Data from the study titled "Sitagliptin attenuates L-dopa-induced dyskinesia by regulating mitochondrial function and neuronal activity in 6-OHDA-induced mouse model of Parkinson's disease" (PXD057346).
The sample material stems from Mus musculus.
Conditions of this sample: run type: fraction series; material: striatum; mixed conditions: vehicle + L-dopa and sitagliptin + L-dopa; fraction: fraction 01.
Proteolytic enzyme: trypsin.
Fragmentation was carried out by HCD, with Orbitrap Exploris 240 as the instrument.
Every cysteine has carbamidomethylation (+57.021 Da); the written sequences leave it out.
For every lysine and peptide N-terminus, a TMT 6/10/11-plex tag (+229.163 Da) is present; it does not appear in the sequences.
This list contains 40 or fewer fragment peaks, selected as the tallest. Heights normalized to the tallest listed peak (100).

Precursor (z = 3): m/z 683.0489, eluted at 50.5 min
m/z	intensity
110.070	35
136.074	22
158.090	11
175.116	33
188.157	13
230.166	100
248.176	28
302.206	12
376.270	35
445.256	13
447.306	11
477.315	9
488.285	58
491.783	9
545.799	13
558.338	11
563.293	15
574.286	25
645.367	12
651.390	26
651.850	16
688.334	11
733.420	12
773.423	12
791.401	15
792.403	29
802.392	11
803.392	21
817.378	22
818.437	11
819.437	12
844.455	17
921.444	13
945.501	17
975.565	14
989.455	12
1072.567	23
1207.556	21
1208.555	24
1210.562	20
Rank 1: SQLSQALN[+0.9840]GLSDRAK (99%)
Modifications: deamidation on N8
Mass error: -11.0 ppm
Matched intensity: 44%
Bonds covered: 10 of 14
Source protein: E3 ubiquitin-protein ligase TRIM9 (Trim9, Q8C7M3)
Protein positions: 275-289
Species: Mus musculus
Neutral mass: 2046.125 Da
Peaks accounted for:
230.166 cleaved tag
302.206 y3^2
376.270 y1
445.256 b2
447.306 y2
488.285 y7^2
545.799 y8^2
558.338 b3
645.367 b4
773.423 b5
792.403 b13-17^2
844.455 b6
975.565 y7
1072.567 b8